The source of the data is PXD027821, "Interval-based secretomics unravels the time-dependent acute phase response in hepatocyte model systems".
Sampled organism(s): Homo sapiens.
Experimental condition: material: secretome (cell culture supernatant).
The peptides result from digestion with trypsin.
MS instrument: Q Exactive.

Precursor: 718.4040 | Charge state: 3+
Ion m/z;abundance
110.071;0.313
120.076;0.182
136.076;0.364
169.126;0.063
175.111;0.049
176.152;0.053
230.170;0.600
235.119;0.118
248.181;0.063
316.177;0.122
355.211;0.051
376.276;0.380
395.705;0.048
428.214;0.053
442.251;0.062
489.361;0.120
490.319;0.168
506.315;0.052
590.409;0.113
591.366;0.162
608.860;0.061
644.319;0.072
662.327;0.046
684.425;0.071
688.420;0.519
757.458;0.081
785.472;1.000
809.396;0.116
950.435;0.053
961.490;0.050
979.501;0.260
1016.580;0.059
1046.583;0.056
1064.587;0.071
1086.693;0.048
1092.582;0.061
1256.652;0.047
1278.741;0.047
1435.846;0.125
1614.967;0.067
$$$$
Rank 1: HPVNVDFLGIYIPPTNK[TMT6plex], probability 99%
Precursor error: +0.8 ppm; Bonds covered: 10 of 16; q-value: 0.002; Neutral mass: 2152.190 Da
Peaks accounted for: 110.07 is imm H, 136.08 is imm Y, 230.17 is whole tag, 235.12 is b2, 316.18 is b3-H2O, 376.28 is y1, 428.21 is VNVD internal, 490.32 is y2, 591.37 is y3, 644.32 is b6-H2O, 662.33 is b6, 688.42 is y4, 785.47 is y5, 809.40 is b7, 961.49 is b9-H2O, 979.50 is b9, 1064.59 is a10, 1092.58 is b10